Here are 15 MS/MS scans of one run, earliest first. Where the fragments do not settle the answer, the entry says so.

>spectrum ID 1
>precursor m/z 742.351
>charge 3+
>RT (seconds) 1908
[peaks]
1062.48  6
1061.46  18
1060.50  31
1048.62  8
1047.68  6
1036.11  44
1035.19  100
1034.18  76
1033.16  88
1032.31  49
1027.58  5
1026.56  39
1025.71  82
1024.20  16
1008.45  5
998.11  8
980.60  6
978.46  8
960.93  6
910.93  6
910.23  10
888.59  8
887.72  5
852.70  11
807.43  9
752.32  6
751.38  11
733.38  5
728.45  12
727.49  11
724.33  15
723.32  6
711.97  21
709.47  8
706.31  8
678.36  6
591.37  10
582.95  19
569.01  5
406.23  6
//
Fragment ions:
* 706.31 = y6
* 807.43 = y7 +T
* 1060.50 = y10 +PGV
* 910.23 = y16++
* 406.23 = b1 +[+304.2071]-T
* 591.37 = b3 +GQ
* 751.38 = b4 +C[+57.0215]
* 1008.45 = b6 +PC[+57.0215]
* 582.95 = b7++ +R
* 709.47 = b10++ +PGV
* 852.70 = b13++ +TGQ
* 1025.71 = b16++ +AC[+57.0215]D
* 728.45 = y13-H2O++
* 733.38 = b4-H2O
* 752.32 = b4 13C
* 1061.46 = y10 13C
Shortlist:
1) [+304.2071]-TGQC[+57.0215]PC[+57.0215]RPGVTGQAC[+57.0215]DR selected as M+1 (confident)
Backbone bonds with an ion: 9 of 16
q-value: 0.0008
Residues the ladder does not order: G2-Q3, P5-C6, P8-V10, G12-Q13, A14-D16

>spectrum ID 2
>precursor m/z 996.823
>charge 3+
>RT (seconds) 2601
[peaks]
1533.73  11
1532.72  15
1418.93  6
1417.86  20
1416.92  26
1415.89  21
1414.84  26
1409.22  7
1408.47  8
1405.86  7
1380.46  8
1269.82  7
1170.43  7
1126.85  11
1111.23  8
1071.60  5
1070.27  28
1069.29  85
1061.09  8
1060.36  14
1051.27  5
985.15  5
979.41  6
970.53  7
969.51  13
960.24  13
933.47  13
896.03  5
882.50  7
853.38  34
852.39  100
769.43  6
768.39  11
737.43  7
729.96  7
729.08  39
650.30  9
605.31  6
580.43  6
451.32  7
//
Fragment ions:
* 451.32 = y1 +K[+304.2071]
* 580.43 = y2 +E
* 768.39 = y4 +ST
* 882.50 = y5 +N
* 969.51 = y6 +S
* 1532.72 = y11
* 1069.29 = y14++ +GK[+304.2071]D
* 1126.85 = y15++ +N[+0.9840]
* 650.30 = b3 +[+304.2071]-SEE
* 737.43 = b4 +S
* 852.39 = b5 +N[+0.9840]
* 729.08 = b8++ +GK[+304.2071]D
* 896.03 = b11++ +SSC[+57.0215]
* 960.24 = b12++ +Q
* 1111.23 = b15++ +TSN
* 1269.82 = b18++ +STE
* 1060.36 = y14-H2O++ or y14-NH3++
* 769.43 = y4 13C
* 853.38 = b5 13C
* 970.53 = y6 13C
* 1533.73 = y11 13C
Shortlist:
1) [+304.2071]-SEESN[+0.9840]GK[+304.2071]DSSC[+57.0215]QTSNSTEK[+304.2071] (confident)
Backbone bonds with an ion: 11 of 18
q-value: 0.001
Residues the ladder does not order: S1-E3, G6-D8, S9-C11, S16-T17

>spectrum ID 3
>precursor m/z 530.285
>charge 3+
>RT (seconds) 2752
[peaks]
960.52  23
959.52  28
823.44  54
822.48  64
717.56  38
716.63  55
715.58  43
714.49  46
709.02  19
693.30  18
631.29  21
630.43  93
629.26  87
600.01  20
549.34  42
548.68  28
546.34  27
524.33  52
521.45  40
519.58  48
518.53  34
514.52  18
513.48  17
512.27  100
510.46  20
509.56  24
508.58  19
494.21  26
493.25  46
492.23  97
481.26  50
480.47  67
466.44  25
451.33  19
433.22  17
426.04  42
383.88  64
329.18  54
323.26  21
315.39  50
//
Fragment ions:
* 329.18 = y3 +PGR
* 492.23 = y4 +Y
* 629.26 = y5 +H
* 315.39 = y5++
* 383.88 = y6++ +H
* 433.22 = b1 +[+304.2071]-Q
* 546.34 = b2 +I
* 693.30 = b3 +F
* 822.48 = b4 +E
* 959.52 = b5 +H
* 480.47 = b5++
* 548.68 = b6++ +H
* 630.43 = b7++ +Y
* 524.33 = precursor-H2O+++
Shortlist:
1) [+304.2071]-QIFEHHYPGR selected as M+1 (confident)
Backbone bonds with an ion: 7 of 9
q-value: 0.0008
Residues the ladder does not order: P8-R10

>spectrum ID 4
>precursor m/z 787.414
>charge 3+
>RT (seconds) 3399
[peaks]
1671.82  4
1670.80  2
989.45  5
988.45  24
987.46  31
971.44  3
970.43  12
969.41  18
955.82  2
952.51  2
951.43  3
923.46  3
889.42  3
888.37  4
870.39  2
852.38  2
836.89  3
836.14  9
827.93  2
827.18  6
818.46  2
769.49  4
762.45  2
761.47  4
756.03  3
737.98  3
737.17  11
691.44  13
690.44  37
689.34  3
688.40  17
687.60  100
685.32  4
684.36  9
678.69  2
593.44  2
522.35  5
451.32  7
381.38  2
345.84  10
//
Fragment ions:
* 451.32 = y1 +K[+304.2071]
* 522.35 = y2 +A
* 593.44 = y3 +A
* 690.44 = y4 +P
* 345.84 = y4++
* 761.47 = y5 +A
* 381.38 = y5++
* 687.60 = y12++
* 737.17 = y13++ +V
* 888.37 = b9
* 987.46 = b10 +V
* 1670.80 = b18
* 836.14 = b18++
* 870.39 = b9-H2O
* 969.41 = b10-H2O
* 756.03 = b16-H2O++
* 691.44 = y4 13C
* 762.45 = y5 13C
* 889.42 = b9 13C
* 970.43 = b10-H2O 13C
* 988.45 = b10 13C
Shortlist:
1) ATPATEESTVPAAQSSAAPAAK[+304.2071] (fairly confident)
Backbone bonds with an ion: 7 of 21
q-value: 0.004
Residues the ladder does not order: A1-T9, P11-A17

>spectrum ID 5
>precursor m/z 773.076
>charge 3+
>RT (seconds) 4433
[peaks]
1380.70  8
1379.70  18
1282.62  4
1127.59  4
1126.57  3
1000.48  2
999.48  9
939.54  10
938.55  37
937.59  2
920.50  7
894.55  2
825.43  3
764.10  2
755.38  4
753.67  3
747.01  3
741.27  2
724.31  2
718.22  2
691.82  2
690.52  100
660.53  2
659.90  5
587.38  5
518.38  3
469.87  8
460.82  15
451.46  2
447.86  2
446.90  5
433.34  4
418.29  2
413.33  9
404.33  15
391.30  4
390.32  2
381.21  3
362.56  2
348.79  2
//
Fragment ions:
* 718.22 = y6
* 999.48 = y9 +PAL
* 1282.62 = y12 +PGE
* 1379.70 = y13 +P
* 690.52 = y13++
* 747.01 = y14++ +L
* 894.55 = y17++ +GHT
* 587.38 = b4
* 724.31 = b5 +H
* 825.43 = b6 +T
* 413.33 = b6++
* 938.55 = b7 +L
* 469.87 = b7++
* 518.38 = b8++ +P
* 659.90 = b11++ +PGE
* 404.33 = b6-H2O++
* 920.50 = b7-H2O
* 460.82 = b7-H2O++
* 939.54 = b7 13C
* 1000.48 = y9 13C
* 1380.70 = y13 13C
Shortlist:
1) [+304.2071]-GAPGHTLPPGEPALGEVEER (confident)
Backbone bonds with an ion: 8 of 19
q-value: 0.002
Residues the ladder does not order: G1-P3, P9-E11, P12-L14, G15-R20

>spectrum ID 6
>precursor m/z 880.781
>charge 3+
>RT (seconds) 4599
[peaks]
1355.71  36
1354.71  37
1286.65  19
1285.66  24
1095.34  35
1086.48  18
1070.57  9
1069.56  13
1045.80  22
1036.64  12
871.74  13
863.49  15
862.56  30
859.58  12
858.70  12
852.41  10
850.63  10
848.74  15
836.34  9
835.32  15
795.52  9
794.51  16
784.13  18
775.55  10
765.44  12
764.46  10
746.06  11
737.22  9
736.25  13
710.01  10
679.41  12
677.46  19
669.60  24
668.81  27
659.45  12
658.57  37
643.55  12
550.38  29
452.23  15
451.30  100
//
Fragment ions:
* 451.30 = y1 +K[+304.2071]
* 550.38 = y2 +V
* 679.41 = y3 +E
* 794.51 = y4 +D
* 1069.56 = y6 +M[+15.9949]Q
* 1285.66 = y8 +SE
* 643.55 = y8++
* 677.46 = b4
* 764.46 = b5 +S
* 1354.71 = b11
* 859.58 = b14++ +SEM[+15.9949]
* 1045.80 = b17++ +QDE
* 1095.34 = b18++ +V
* 668.81 = b11-H2O++
* 850.63 = b14-H2O++
* 1036.64 = b17-H2O++
* 452.23 = y1 13C
* 795.52 = y4 13C
* 1070.57 = y6 13C
* 1286.65 = y8 13C
* 1355.71 = b11 13C
Shortlist:
1) [+304.2071]-SATLSSTDSTVSEM[+15.9949]QDEVK[+304.2071] selected as M+1 (fairly confident)
Backbone bonds with an ion: 9 of 18
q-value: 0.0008
Residues the ladder does not order: S1-L4, S6-V11, S12-E13

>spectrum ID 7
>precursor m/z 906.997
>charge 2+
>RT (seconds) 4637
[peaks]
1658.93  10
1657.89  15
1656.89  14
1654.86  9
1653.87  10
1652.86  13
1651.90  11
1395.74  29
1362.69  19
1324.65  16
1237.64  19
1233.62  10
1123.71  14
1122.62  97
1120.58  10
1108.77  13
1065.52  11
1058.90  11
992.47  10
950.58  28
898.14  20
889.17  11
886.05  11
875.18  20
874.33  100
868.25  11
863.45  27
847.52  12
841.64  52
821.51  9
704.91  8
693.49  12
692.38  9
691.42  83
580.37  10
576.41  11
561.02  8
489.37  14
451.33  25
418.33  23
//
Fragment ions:
* 451.33 = y1 +K[+304.2071]
* 580.37 = y2 +E
* 693.49 = y3 +L
* 821.51 = y4 +Q
* 950.58 = y5 +E
* 1065.52 = y6 +D
* 1122.62 = y7 +G
* 1237.64 = y8 +N[+0.9840]
* 1324.65 = y9 +S
* 1395.74 = y10 +A
* 418.33 = b1 +[+304.2071]-I
* 489.37 = b2 +A
* 576.41 = b3 +S
* 691.42 = b4 +N[+0.9840]
* 863.45 = b6 +GD
* 992.47 = b7 +E
* 1120.58 = b8 +Q
* 1233.62 = b9 +L
* 1362.69 = b10 +E
* 898.14 = precursor-H2O++
* 692.38 = b4 13C
* 1123.71 = y7 13C
Shortlist:
1) [+304.2071]-IASN[+0.9840]GDEQLEK[+304.2071] (confident)
Backbone bonds with an ion: 10 of 10
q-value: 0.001
Residues the ladder does not order: none

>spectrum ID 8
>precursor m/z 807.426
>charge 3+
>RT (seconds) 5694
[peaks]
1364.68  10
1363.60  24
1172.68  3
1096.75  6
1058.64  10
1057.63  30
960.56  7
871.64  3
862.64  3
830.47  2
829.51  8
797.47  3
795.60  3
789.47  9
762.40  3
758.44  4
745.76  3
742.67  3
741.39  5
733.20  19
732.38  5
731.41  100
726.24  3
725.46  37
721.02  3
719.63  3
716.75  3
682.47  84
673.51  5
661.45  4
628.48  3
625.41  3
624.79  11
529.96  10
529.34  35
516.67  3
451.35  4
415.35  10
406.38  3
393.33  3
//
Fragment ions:
* 661.45 = y3 +K[+304.2071]PL
* 762.40 = y4 +T
* 960.56 = y6 +PT
* 1057.63 = y7 +P
* 529.34 = y7++
* 1172.68 = y8 +D
* 741.39 = b3 +[+304.2071]-WLH
* 451.35 = b4++ +C[+57.0215]
* 516.67 = b5++ +M
* 624.79 = b7++ +TD
* 1363.60 = b8 +D
* 682.47 = b8++
* 1096.75 = b13++
* 1058.64 = y7 13C
* 1364.68 = b8 13C
Shortlist:
1) [+304.2071]-WLHC[+57.0215]MTDDPPTTK[+304.2071]PL (confident)
Backbone bonds with an ion: 9 of 14
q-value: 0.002
Residues the ladder does not order: W1-H3, T6-D7, P10-T11, P14-L15

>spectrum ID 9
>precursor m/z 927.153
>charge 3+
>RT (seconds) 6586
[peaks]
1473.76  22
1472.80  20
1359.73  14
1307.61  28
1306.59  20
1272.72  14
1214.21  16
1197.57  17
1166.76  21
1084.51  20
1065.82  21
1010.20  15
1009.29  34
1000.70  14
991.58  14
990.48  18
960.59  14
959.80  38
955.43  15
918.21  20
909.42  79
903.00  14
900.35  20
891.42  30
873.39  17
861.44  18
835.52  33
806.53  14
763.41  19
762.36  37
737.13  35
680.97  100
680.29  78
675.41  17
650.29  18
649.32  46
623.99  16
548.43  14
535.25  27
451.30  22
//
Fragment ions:
* 535.25 = y4
* 649.32 = y5 +N
* 762.36 = y6 +L
* 861.44 = y7 +V
* 990.48 = y8 +E
* 1306.59 = y11 +STQ
* 675.41 = b3 +[+304.2071]-ELQ
* 623.99 = b8++
* 1359.73 = b9 +I
* 1472.80 = b10 +I
* 737.13 = b10++
* 959.80 = b14++
* 1065.82 = b16++ +VL
* 873.39 = b5-NH3
* 1009.29 = y17++ or b15++
* 650.29 = y5 13C
* 763.41 = y6 13C
* 991.58 = y8 13C
* 1473.76 = b10 13C
Shortlist:
1) [+304.2071]-ELQSQQNNIISTQEVLNSLC[+57.0215]R selected as M+1 (fairly confident)
Backbone bonds with an ion: 9 of 20
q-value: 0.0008
Residues the ladder does not order: E1-Q3, S4-N8, S11-Q13, S18-R21

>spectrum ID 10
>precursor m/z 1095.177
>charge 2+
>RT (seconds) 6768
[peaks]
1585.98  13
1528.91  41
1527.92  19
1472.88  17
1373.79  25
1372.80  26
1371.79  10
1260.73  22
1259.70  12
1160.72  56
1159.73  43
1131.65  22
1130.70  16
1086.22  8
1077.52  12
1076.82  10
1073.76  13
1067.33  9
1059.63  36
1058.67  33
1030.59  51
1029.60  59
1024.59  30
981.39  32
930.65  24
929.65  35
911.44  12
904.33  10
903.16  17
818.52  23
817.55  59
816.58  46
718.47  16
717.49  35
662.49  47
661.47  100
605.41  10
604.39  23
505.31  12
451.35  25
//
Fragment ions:
* 451.35 = y1 +K[+304.2071]
* 661.47 = y3 +PI
* 817.55 = y5 +GV
* 1029.60 = y7 +PD
* 1130.70 = y8 +T
* 1259.70 = y9 +E
* 1372.80 = y10 +I
* 505.31 = b2 +[+304.2071]-TV
* 604.39 = b3 +V
* 717.49 = b4 +I
* 816.58 = b5 +V
* 929.65 = b6 +I
* 1058.67 = b7 +E
* 1159.73 = b8 +T
* 1371.79 = b10 +PD
* 1527.92 = b12 +GV
* 605.41 = b3 13C
* 662.49 = y3 13C
* 718.47 = b4 13C
* 818.52 = y5 13C
* 930.65 = b6 13C
* 1373.79 = y10 13C
Shortlist:
1) [+304.2071]-TVVIVIETPDGVPIK[+304.2071] selected as M+1 (confident)
Backbone bonds with an ion: 10 of 14
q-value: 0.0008
Residues the ladder does not order: T1-V2, P9-D10, G11-V12, P13-I14

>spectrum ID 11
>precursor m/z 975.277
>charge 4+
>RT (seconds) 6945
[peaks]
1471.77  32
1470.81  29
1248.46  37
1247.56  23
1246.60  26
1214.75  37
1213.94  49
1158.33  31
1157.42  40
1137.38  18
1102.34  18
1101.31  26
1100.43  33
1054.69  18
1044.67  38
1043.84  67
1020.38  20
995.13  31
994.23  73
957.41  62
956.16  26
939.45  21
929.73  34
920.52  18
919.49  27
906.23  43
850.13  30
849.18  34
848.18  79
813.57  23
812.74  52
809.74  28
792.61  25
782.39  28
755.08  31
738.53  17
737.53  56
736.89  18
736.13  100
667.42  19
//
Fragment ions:
* 667.42 = y3 +ESK[+304.2071]
* 782.39 = y4 +D
* 919.49 = y5 +H
* 1470.81 = y11
* 736.13 = y11++
* 792.61 = y12++ +L
* 906.23 = y14++ +LN
* 1020.38 = y16++ +EV
* 1137.38 = y18++ +AY
* 737.53 = b1 +[+304.2071]-K[+304.2071]
* 755.08 = b8++
* 812.74 = b9++ +D
* 848.18 = b10++ +A
* 929.73 = b11++ +Y
* 994.23 = b12++ +E
* 1043.84 = b13++ +V
* 1100.43 = b14++ +L
* 1157.42 = b15++ +N
* 1213.94 = b16++ +L
* 738.53 = b1 13C
* 920.52 = y5 13C
* 1471.77 = y11 13C
Shortlist:
1) [+304.2071]-K[+304.2071]PPMMSIDDAYEVLNLPVGQGLHDESK[+304.2071] selected as M+2 (fairly confident)
2) [+304.2071]-K[+304.2071]PPMMSIDDAYEVLN[+0.9840]LPVGQGLHDESK[+304.2071] selected as M+1 (doubtful)
Backbone bonds with an ion: 13 of 26
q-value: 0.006
Residues the ladder does not order: P2-D8, P17-L22, E25-K27

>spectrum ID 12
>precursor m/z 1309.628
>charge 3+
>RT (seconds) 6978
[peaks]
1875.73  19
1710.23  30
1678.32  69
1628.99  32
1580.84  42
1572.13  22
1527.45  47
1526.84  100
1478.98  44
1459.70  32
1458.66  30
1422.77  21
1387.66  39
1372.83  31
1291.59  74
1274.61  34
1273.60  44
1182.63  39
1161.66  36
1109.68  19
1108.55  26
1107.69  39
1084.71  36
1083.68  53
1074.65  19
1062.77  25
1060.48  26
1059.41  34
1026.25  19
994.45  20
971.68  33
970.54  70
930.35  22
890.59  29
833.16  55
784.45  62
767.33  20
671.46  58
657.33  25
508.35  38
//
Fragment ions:
* 508.35 = y2 +GK[+304.2071]
* 671.46 = y3 +Y
* 784.45 = y4 +L
* 970.54 = y5 +W
* 1083.68 = y6 +L
* 1182.63 = y7 +V
* 833.16 = y11++
* 890.59 = y12++ +N[+0.9840]
* 1026.25 = y15++ +AAE
* 767.33 = b4
* 930.35 = b5 +Y
* 1387.66 = b10
* 1458.66 = b11 +A
* 1875.73 = b14 +QC[+57.0215]E
* 1372.83 = b22++
* 1478.98 = b24++ +VL
* 1572.13 = b25++ +W
* 1710.23 = b27++ +LY
* 1161.66 = y17-H2O++ or b8
* 971.68 = y5 13C
* 1084.71 = y6 13C
* 1459.70 = b11 13C
Shortlist:
1) [+304.2071]-MGC[+57.0215]NYGSSLLAQC[+57.0215]EAAEN[+0.9840]GC[+57.0215]HQVLWLYGK[+304.2071] selected as M+1 (fairly confident)
Backbone bonds with an ion: 13 of 28
Residues the ladder does not order: M1-N4, G6-L10, Q12-E14, A15-E17, G19-Q22, G28-K29

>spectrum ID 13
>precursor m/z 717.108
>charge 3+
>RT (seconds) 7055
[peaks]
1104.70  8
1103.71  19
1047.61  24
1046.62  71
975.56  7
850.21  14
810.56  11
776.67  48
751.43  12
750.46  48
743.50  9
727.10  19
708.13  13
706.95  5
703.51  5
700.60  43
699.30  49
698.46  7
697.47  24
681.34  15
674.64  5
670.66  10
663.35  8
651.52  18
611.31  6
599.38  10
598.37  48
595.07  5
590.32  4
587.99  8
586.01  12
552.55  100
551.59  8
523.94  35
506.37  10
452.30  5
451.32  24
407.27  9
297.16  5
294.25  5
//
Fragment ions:
* 451.32 = y1 +K[+304.2071]
* 598.37 = y2 +F
* 697.47 = y3 +V
* 810.56 = y4 +L
* 1103.71 = y7 +PPV
* 552.55 = y7++
* 587.99 = y8++ +A
* 700.60 = y10++ +PQ
* 452.30 = b1 +[+304.2071]-F
* 651.52 = b3 +AQ
* 750.46 = b4 +V
* 975.56 = b6 +PQ
* 1046.62 = b7 +A
* 523.94 = b7++
* 670.66 = b10++ +PPV
* 727.10 = b11++ +L
* 776.67 = b12++ +V
* 850.21 = b13++ +F
* 599.38 = y2 13C
* 698.46 = y3 13C
* 751.43 = b4 13C
* 1047.61 = b7 13C
* 1104.70 = y7 13C
Shortlist:
1) [+304.2071]-FAQVPQAPPVLVFK[+304.2071] (confident)
Backbone bonds with an ion: 9 of 13
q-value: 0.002
Residues the ladder does not order: A2-Q3, P5-Q6, P8-V10

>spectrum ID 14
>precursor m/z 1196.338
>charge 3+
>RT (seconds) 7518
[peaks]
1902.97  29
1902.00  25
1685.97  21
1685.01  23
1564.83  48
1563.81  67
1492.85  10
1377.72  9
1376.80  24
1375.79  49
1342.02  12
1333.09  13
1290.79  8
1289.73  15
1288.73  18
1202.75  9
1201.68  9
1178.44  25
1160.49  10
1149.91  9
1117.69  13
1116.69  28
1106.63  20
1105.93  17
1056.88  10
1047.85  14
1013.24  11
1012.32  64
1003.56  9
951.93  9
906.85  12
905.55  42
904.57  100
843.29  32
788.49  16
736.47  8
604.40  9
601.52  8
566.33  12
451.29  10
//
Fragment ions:
* 451.29 = y1 +K[+304.2071]
* 566.33 = y2 +D
* 736.47 = y4 +AV
* 904.57 = y6 +PA
* 1201.68 = y9 +PSL
* 601.52 = y9++
* 1288.73 = y10 +S
* 1375.79 = y11 +S
* 1685.01 = y14 +PLV
* 843.29 = y14++
* 906.85 = y15++ +Q
* 1012.32 = y17++ +PL
* 604.40 = b3 +[+304.2071]-N[+0.9840]AI
* 788.49 = b5 +AI
* 1003.56 = b7 +TN
* 1116.69 = b8 +I
* 1492.85 = b12
* 1563.81 = b13 +A
* 1902.00 = b16 +PLQ
* 951.93 = b16++
* 1056.88 = b18++ +PL
* 1105.93 = b19++ +V
* 1149.91 = b20++ +S
* 1342.02 = b24++
* 1047.85 = y18++ or b18-H2O++
* 905.55 = y6 13C
* 1117.69 = b8 13C
* 1202.75 = y9 13C
* 1289.73 = y10 13C
* 1376.80 = y11 13C
* 1564.83 = b13 13C
* 1685.97 = y14 13C
* 1902.97 = b16 13C
Shortlist:
1) [+304.2071]-N[+0.9840]AIAITNISSSDAPLQPLVSSPSLPAAVDK[+304.2071] selected as M+1 (fairly confident)
Backbone bonds with an ion: 16 of 29
Residues the ladder does not order: N1-I3, A4-I5, T6-N7, S9-D12, P14-L15, P17-L18, P22-L24, P25-A26, A27-V28

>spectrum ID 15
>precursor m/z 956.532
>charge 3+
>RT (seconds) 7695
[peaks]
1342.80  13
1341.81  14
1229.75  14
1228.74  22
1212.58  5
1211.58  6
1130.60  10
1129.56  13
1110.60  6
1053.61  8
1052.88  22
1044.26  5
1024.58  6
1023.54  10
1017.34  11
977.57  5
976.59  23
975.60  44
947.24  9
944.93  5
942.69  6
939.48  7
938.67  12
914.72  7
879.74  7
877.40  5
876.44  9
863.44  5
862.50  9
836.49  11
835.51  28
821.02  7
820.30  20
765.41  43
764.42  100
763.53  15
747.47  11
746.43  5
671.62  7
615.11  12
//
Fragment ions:
* 764.42 = y4
* 835.51 = y5 +A
* 1023.54 = y7 +GM
* 1211.58 = y9 +TS
* 947.24 = y16++
* 747.47 = b4
* 862.50 = b5 +D
* 975.60 = b6 +L
* 1129.56 = b8 +PG
* 1228.74 = b9 +V
* 615.11 = b9++
* 1341.81 = b10 +I
* 879.74 = b14++
* 1017.34 = b17++ +SGM
* 746.43 = y4-H2O
* 942.69 = b16-H2O++
* 820.30 = y13++ or b13-H2O++
* 765.41 = y4 13C
* 836.49 = y5 13C
* 863.44 = b5 13C
* 976.59 = b6 13C
* 1024.58 = y7 13C
* 1130.60 = b8 13C
* 1212.58 = y9 13C
* 1229.75 = b9 13C
* 1342.80 = b10 13C
Shortlist:
1) [+304.2071]-MVLVDLPGVIN[+0.9840]TVTSGMAPDTK[+304.2071] (leaning)

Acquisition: The sample analysed here came from Rattus norvegicus. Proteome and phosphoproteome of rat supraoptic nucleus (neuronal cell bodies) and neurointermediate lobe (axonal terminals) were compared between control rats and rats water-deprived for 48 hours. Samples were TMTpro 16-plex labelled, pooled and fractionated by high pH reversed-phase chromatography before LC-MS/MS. Enzyme used for proteolysis: trypsin. Fragmentation: CID; instrument: Orbitrap Fusion Lumos. Fragment tolerance: 0.5 m/z.